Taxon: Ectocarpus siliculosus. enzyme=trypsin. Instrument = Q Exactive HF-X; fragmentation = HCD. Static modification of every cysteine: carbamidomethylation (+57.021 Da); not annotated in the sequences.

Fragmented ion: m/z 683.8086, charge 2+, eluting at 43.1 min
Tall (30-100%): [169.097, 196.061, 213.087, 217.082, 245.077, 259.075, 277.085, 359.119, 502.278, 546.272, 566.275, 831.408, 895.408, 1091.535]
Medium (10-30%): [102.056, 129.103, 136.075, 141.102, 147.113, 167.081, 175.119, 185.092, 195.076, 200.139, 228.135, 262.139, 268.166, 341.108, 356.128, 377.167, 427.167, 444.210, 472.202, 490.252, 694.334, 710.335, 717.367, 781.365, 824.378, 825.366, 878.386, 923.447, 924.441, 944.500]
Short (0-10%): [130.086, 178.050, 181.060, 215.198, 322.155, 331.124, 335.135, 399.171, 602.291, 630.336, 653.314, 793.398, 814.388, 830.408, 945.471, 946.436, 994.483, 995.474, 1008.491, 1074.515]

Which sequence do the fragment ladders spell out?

The precursor, m/z 683.8086 with charge state 2+, has neutral mass 1365.603 Da.

y series | from C-terminus | start H2O + H+ (19.018):
y1 175.119: +156.101 = R
y2 322.155: +147.036 = M(+15.99)
y4 566.275: +244.120 = a gap that fits F + P, or L/I + M (order open)
y5 694.334: +128.059 = Q
y6 781.365: +87.031 = S
y7 895.408: +114.043 = N
y8 1008.491: +113.083 = L/I
Last y ion to MH+: 358.12 = a stretch of undetermined residues

Take a proton (1.007) as the start and read the b series from the N-terminus:
b2 245.077: +244.070 = a gap that fits D + E, or M(+15.99) + P (order open)
b3 359.119: +114.042 = N
b4 472.202: +113.083 = L/I

From these steps alone: [244.070]NLNSQ[244.120]M[Oxidation]R. Each L may be isoleucine.

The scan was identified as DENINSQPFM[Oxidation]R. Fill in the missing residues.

244.070 = DE (calculated 244.070)
244.120 = PF (calculated 244.121)
Peptide mass: 1365.598 Da (calculated).

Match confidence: 0.98
Identified fragments: 102.056 is immonium E | 175.119 is y1 | 217.082 is a2 | 245.077 is b2 | 322.155 is y2 | 331.124 is a3 | 341.108 is b3-H2O | 359.119 is b3 | 444.210 is a4 | 472.202 is b4 | 502.278 is y4-CH4SO | 566.275 is y4 | 630.336 is y5-CH4SO | 694.334 is y5 | 717.367 is y6-CH4SO | 781.365 is y6 | 831.408 is y7-CH4SO | 878.386 is y7-NH3 | 895.408 is y7 | 944.500 is y8-CH4SO | 1008.491 is y8